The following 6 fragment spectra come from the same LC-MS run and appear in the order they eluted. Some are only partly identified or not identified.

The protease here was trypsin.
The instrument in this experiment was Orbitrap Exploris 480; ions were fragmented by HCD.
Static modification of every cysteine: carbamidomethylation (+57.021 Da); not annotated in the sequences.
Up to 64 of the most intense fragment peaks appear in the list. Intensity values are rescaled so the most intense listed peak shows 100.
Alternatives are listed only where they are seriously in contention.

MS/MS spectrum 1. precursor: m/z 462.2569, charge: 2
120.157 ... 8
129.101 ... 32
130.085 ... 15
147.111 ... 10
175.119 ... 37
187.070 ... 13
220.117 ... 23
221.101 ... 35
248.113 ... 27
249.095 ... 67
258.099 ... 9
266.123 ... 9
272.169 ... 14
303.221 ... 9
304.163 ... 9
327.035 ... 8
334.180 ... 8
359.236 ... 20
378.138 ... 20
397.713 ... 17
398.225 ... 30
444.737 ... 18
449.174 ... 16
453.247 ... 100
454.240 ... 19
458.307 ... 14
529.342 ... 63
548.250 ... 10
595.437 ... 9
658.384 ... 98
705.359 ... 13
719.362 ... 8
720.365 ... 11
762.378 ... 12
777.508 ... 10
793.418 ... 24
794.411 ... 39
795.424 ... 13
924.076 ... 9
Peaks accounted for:
  175.119 y1 +R
  359.236 y3 +LA
  458.307 y4 +V
  529.342 y5 +A
  658.384 y6 +E
  398.225 y7²⁺ +H
  266.123 b2 +QH
  248.113 b2-H2O
  249.095 b2-NH3
  378.138 b3-NH3
  449.174 b4-NH3
  453.247 precursor-H2O²⁺
Likeliest peptide: QHEAVLAR (very likely, 95%)

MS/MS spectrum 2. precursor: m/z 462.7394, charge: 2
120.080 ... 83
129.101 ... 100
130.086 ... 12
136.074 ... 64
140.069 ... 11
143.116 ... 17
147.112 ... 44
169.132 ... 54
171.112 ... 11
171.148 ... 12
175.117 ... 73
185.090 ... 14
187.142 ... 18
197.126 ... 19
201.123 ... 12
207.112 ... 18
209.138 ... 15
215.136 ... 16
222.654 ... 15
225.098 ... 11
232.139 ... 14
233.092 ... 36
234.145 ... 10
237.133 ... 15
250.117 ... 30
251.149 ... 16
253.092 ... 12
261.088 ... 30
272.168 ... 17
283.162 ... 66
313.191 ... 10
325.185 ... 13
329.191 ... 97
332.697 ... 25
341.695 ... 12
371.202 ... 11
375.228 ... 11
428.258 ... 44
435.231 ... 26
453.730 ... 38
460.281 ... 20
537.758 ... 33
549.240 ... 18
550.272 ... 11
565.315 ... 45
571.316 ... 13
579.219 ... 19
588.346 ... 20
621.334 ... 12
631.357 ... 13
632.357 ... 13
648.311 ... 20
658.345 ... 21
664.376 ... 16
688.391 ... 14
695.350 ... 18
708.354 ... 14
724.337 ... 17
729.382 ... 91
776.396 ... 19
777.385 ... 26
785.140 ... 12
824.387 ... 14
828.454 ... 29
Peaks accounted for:
  175.117 y1 +R
  232.139 y2 +G
  329.191 y3 +P
  428.258 y4 +V
  565.315 y5 +H
  283.162 y5²⁺
  664.376 y6 +V
  332.697 y6²⁺
  261.088 b2 +EM
  233.092 a2
  453.730 precursor-H2O²⁺
Likeliest peptide: EMVHVPGR (very likely, 90%)

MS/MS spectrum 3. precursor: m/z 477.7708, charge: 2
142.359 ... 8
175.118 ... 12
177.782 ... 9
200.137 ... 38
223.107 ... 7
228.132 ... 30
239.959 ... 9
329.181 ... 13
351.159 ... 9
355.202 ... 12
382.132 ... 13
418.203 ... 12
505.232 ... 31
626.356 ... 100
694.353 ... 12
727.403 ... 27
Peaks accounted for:
  175.118 y1 +R
  626.356 y6
  727.403 y7 +T
  228.132 b2 +NL
  329.181 b3 +T
  355.202 y7-H2O²⁺
  200.137 a2
Likeliest peptide: NLTPSPIGR (toss-up, 60%); or other (toss-up, 40%)

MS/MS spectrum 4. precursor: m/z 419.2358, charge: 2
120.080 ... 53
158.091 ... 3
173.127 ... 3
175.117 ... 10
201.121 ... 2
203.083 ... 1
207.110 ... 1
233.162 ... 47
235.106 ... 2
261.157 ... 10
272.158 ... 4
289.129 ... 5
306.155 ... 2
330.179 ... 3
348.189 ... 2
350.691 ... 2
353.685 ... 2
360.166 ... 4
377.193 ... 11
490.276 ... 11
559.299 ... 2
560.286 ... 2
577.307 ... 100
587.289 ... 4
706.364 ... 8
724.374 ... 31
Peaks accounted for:
  175.117 y1 +R
  306.155 y2 +M
  377.193 y3 +A
  490.276 y4 +L
  577.307 y5 +S
  724.374 y6 +F
  261.157 b2 +LF
  348.189 b3 +S
  158.091 y1-NH3
  289.129 y2-NH3
  360.166 y3-NH3
  559.299 y5-H2O
  560.286 y5-NH3
  706.364 y6-H2O
  353.685 y6-H2O²⁺
  330.179 b3-H2O
  233.162 a2
  173.127 int. SL-CO
  201.121 int. SL
  203.083 int. AM
  207.110 int. FS-CO
  235.106 int. FS
  272.158 int. SLA
  120.080 imm. F
Likeliest peptide: LFSLAMR (very likely, 95%)

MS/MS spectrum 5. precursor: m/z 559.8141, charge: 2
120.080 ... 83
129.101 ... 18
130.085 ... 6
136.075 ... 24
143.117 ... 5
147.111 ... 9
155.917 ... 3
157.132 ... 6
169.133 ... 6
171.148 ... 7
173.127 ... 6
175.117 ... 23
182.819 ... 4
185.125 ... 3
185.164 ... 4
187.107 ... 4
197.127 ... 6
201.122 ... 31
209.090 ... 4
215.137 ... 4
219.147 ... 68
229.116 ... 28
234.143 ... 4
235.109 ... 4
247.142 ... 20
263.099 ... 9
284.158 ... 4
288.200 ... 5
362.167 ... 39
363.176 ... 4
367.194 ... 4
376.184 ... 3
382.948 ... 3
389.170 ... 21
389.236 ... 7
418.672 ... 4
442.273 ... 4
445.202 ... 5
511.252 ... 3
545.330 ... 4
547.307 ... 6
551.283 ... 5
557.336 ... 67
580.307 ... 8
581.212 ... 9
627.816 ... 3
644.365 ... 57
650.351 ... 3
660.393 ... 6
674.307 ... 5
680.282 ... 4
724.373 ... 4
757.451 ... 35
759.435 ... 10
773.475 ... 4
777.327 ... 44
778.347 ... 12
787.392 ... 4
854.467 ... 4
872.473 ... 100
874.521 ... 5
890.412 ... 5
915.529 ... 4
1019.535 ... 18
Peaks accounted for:
  175.117 y1 +R
  288.200 y2 +I
  557.336 y5 +PAT
  644.365 y6 +S
  757.451 y7 +L
  872.473 y8 +D
  1019.535 y9 +F
  247.142 b2 +VF
  362.167 b3 +D
  442.273 y4-H2O
  854.467 y8-H2O
  219.147 a2
  173.127 int. LS-CO
  197.127 int. TI-H2O
  201.122 int. LS
  215.137 int. TI
  229.116 int. DL
  263.099 int. FD
  376.184 int. FDL
  120.080 imm. F
Likeliest peptide: VFDLSPATIR (near certain, 98%)

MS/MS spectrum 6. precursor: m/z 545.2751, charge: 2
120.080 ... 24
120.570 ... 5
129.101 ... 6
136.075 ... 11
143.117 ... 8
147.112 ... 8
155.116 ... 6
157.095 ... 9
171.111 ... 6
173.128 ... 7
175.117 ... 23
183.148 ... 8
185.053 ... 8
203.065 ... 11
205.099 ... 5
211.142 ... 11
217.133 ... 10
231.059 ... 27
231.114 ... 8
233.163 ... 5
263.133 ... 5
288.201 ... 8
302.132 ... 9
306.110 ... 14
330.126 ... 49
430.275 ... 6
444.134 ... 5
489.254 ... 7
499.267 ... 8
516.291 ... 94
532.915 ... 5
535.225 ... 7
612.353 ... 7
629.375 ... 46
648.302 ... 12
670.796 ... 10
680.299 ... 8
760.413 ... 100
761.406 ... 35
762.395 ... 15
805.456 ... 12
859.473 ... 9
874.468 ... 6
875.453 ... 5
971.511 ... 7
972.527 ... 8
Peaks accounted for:
  175.117 y1 +R
  516.291 y4 +PLM
  629.375 y5 +L
  760.413 y6 +M
  231.059 b2 +DD
  330.126 b3 +V
  499.267 y4-NH3
  612.353 y5-NH3
  203.065 a2
  302.132 a3
  183.148 int. LP-CO
  211.142 int. LP
  231.114 int. VM
Likeliest peptide: DDVMLPLMR (very likely, 90%)